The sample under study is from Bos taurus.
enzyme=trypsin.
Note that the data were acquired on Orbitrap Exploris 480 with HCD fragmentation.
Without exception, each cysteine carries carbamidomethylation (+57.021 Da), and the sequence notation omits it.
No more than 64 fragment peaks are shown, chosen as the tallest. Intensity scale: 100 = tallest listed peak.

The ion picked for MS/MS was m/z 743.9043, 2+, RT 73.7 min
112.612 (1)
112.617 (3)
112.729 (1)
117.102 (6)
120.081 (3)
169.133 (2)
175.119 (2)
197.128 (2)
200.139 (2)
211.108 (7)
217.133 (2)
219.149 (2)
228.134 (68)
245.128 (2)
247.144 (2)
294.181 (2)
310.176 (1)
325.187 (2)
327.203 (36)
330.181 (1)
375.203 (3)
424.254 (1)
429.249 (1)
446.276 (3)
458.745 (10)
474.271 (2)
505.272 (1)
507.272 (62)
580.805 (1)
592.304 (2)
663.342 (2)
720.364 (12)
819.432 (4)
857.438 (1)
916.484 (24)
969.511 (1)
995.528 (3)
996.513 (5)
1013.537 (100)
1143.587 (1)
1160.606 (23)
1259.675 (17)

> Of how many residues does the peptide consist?
15 residues long.

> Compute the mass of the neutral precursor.
Applying (m/z − 1.00728) × 2 yields 1485.794 Da.

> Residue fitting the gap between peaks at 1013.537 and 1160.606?
The gap amounts to 147.069; the matching residue is phenylalanine (F) at residue mass 147.068.

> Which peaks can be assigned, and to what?
175.119 y1 | 505.272 y5 | 592.304 y6 | 663.342 y7 | 720.364 y8 | 819.432 y9 | 916.484 y10 | 458.745 y10^2 | 1013.537 y11 | 507.272 y11^2 | 1160.606 y12 | 580.805 y12^2 | 1259.675 y13 | 228.134 b2 | 327.203 b3 | 474.271 b4 | 995.528 y11-H2O | 996.513 y11-NH3 | 1143.587 y12-NH3 | 211.108 b2-NH3 | 310.176 b3-NH3 | 200.139 a2 | 446.276 a4 | 169.133 int PV-CO | 197.128 int PV | 217.133 int FP-CO | 219.149 int VF-CO | 245.128 int FP | 247.144 int VF | 294.181 int PPV | 325.187 int PVGA | 375.203 int QVF | 120.081 F immonium

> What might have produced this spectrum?
VQVFPPVGASGATTR
Confidence: 99%

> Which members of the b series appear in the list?
b2, b3 and b4.